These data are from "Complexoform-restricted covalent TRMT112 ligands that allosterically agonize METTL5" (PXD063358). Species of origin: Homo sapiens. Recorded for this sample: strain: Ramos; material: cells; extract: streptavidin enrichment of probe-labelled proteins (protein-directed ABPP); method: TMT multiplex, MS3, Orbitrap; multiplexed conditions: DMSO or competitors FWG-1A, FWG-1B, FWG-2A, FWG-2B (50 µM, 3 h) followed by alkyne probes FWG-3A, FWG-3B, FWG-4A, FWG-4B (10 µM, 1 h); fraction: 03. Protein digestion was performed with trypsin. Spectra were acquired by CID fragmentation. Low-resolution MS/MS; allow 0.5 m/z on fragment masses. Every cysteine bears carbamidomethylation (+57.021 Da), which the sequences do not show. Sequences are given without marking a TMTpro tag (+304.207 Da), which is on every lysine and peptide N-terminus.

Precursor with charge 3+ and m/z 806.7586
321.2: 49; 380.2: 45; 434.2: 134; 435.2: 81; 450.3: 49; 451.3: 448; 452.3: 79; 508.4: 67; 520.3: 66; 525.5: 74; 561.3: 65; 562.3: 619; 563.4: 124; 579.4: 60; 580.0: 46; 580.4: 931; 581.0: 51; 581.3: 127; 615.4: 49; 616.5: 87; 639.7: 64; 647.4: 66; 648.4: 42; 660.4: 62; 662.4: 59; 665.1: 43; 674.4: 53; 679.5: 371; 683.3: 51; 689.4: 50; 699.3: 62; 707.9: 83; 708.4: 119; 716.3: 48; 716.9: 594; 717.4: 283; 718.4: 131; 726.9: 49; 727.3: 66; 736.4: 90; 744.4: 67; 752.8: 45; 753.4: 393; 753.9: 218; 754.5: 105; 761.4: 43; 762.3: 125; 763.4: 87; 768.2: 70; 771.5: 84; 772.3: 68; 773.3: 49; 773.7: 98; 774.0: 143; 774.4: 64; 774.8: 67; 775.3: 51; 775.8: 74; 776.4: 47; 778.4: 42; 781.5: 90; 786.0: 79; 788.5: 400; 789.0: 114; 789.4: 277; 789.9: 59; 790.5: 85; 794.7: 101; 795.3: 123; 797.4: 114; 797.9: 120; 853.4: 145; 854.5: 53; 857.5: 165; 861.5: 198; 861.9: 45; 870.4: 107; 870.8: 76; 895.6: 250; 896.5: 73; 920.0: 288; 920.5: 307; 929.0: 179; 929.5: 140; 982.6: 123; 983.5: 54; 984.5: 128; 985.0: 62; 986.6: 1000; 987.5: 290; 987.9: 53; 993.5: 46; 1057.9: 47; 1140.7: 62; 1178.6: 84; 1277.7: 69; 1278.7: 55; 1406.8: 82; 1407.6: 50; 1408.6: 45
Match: EQPPTEPGPQSASEVEK [0.99]
Formula: C92[13C]14H170N22[15N]4O37; Precursor mass error: -1.3 ppm; Explained intensity: 50%; Cleavages seen: 10 of 16; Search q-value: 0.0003; Source protein: Opioid growth factor receptor (OGFR, Q9NZT2); Species: Homo sapiens; Stretches of unproven order: P3-T5, P7-G8, P9-S11, S13-E14
Marked peaks:
b1	434.2
y1	451.3
y1 iso1	452.3
b2	562.3
y2	580.4
y3-NH3	662.4
b10-H2O++	674.4
y3	679.5
y11-H2O++	707.9
y11++	716.9
b11++	726.9
b12-H2O++	753.4
b12++	762.3
y12++	781.5
b5	857.5
b14-H2O++	861.5
b14++	870.4
y5	895.6
y5 iso1	896.5
b15++ or y15-H2O++	920.0
y15++	929.0
b6	986.6
b6 iso1	987.5
b8	1140.7